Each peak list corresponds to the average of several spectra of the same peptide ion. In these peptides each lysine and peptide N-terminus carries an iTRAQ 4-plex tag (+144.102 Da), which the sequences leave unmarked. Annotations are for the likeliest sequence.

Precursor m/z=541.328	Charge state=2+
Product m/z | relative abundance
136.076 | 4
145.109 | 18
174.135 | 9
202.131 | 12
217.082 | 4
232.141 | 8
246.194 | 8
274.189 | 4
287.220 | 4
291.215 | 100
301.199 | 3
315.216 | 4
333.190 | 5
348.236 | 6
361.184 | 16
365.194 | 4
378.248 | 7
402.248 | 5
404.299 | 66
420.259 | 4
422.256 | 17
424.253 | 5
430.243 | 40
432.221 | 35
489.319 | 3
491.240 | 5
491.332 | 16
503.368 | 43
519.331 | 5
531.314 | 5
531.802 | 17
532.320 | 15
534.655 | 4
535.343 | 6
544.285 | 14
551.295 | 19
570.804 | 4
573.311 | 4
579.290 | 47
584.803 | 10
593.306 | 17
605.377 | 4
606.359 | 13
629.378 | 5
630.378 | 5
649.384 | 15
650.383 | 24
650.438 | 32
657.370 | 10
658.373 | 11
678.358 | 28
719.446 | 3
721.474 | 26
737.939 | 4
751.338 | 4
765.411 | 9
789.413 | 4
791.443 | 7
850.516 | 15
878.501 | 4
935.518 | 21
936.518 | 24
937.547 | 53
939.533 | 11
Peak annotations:
  291.22 y(1)
  404.30 y(2)
  503.37 y(3)
  650.44 y(4)
  721.47 y(5)
  850.52 y(6)
  232.14 b(1)
  361.18 b(2)
  432.22 b(3)
  579.29 b(4)
  678.36 b(5)
  791.44 b(6)
  274.19 y(1)-NH3
  333.19 a(2)
  551.30 a(4)
  532.32 precursor-H2O 2+
  145.11 whole tag
Candidate peptides:
#1 SEAFVIK | very high, 99%
Modified residues: only the fixed ones | Residues the ladder does not order: none

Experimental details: Taxonomy: Plasmodium falciparum. Fragmentation mode: HCD.